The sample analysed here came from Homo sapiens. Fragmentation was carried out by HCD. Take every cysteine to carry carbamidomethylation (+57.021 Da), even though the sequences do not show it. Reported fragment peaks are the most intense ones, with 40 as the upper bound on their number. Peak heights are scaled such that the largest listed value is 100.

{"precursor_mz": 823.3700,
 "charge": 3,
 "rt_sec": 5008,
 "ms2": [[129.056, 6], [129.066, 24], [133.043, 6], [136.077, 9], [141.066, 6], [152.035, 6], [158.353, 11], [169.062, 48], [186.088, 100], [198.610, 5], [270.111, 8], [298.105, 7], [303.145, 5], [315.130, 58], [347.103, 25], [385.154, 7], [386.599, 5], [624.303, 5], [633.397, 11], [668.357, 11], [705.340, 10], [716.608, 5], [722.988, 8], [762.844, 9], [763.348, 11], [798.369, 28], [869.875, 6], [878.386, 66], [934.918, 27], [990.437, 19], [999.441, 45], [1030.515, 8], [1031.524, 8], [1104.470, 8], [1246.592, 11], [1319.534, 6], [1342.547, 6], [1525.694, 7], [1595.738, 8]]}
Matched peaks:
  668.357 y5
  1030.515 y8
  1246.592 y10
  705.340 y11²⁺
  762.844 y12²⁺
  1595.738 y13
  798.369 y13²⁺
  878.386 y14²⁺
  934.918 y15²⁺
  999.441 y16²⁺
  869.875 y14-NH3²⁺
  990.437 y16-H2O²⁺
  315.130 int(GQE)
  347.103 int(CAD)
  133.043 C(cam) immonium
  136.077 Y immonium
  763.348 y12²⁺ M+1
  1031.524 y8 M+1
Candidate: [+42.0106]-DKGQELCADYSENTFTEYKK
Match probability: 0.90
Mods: acetylation on the N-terminus
Molecular formula: C106H158N26O40S
Precursor mass error: +1.3 ppm
Explained intensity: 56%
From protein: Vitamin D-binding protein (GC, P02774)
Protein positions: 401-420